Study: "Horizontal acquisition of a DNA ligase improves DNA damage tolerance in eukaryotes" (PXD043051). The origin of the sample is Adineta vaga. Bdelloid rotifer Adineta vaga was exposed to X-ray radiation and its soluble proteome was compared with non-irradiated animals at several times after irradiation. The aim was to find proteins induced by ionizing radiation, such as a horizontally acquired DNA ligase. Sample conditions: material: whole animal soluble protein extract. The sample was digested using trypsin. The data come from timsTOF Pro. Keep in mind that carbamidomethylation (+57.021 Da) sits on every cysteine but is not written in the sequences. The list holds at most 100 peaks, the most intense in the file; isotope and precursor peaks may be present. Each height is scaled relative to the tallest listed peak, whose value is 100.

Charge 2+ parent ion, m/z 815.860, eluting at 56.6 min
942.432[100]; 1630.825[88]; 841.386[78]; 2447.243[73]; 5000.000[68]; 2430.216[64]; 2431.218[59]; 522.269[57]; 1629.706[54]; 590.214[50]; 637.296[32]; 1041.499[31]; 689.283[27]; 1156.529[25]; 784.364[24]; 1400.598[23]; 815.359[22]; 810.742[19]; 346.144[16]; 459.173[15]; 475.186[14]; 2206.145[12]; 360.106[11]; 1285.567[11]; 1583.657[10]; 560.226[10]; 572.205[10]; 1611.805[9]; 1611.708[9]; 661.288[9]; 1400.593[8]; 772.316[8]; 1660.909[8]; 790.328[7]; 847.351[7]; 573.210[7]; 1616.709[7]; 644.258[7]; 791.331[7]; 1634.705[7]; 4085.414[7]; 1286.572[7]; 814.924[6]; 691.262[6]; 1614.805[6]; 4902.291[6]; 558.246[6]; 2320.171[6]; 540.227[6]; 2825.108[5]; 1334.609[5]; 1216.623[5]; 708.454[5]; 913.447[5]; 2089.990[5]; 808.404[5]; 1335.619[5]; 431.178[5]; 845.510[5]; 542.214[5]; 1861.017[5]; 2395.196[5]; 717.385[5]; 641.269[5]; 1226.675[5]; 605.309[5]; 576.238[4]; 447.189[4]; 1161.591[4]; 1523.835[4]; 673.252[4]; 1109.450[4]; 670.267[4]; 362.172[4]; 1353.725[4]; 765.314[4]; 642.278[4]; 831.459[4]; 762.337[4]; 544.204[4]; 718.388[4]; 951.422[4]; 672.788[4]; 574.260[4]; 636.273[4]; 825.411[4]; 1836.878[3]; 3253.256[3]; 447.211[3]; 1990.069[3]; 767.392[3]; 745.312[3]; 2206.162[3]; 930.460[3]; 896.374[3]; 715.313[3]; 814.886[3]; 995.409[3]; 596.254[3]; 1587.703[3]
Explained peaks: 346.14 -> b3; 360.11 -> int. DED; 447.19 -> a4; 459.17 -> int. VDED; 475.19 -> b4; 522.27 -> y4; 572.21 -> b5-H2O; 573.21 -> b5-H2O 13C; 590.21 -> b5; 637.30 -> y5; 661.29 -> a6; 689.28 -> b6; 762.34 -> a7; 772.32 -> b7-H2O; 784.36 -> y6; 790.33 -> b7; 791.33 -> b7 13C; 841.39 -> y7; 847.35 -> b8; 942.43 -> y8; 1041.50 -> y9; 1109.45 -> b10; 1156.53 -> y10; 1285.57 -> y11; 1286.57 -> y11 13C; 1400.60 -> y12
Peptide candidates:
1. MVDEDVTGFDPYSR, probability 99%
Modified residues: none; Chemical formula: C70H103N17O26S; Calculated monoisotopic mass: 1629.6981 Da; Backbone bonds with an ion: 9 of 13; Order taken from the database: M1-V2, P11-R14